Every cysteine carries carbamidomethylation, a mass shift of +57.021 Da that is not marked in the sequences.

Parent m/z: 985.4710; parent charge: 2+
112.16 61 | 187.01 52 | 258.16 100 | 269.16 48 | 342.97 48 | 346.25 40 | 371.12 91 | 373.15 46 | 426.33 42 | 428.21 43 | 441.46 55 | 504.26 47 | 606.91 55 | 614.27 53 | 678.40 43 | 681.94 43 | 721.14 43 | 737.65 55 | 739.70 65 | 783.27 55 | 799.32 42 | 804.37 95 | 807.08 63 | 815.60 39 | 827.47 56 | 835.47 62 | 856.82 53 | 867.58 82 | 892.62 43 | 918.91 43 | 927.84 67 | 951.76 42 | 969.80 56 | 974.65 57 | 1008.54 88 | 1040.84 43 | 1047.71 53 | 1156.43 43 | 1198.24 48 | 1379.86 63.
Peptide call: DAAIVLESYGFPDECKR (prob. 99%)
PTMs: only the fixed ones; Molecular formula: C86H132N22O29S; Error: +1.2 ppm; Backbone bonds with an ion: 6 of 16; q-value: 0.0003; Protein match: Photosystem reaction center subunit H (BK022_23265, A0A1S1P1D8); Position in protein: 56-72; Observed mass: 1968.927 Da; Order taken from the database: D1-A2, V5-S8, G10-F11, P12-R17
Peaks accounted for:
  187.01 b2
  258.16 b3
  371.12 b4
  799.32 b8
  804.37 y6
  892.62 y15++
  1008.54 y8

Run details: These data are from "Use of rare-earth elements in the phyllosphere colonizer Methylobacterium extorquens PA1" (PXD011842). The biological source of the sample is Methylorubrum extorquens PA1. Protein cleavage by trypsin. Fragmentation was carried out by HCD, with Orbitrap Fusion as the instrument. Fragments were measured at unit resolution, so match them within 0.5 m/z.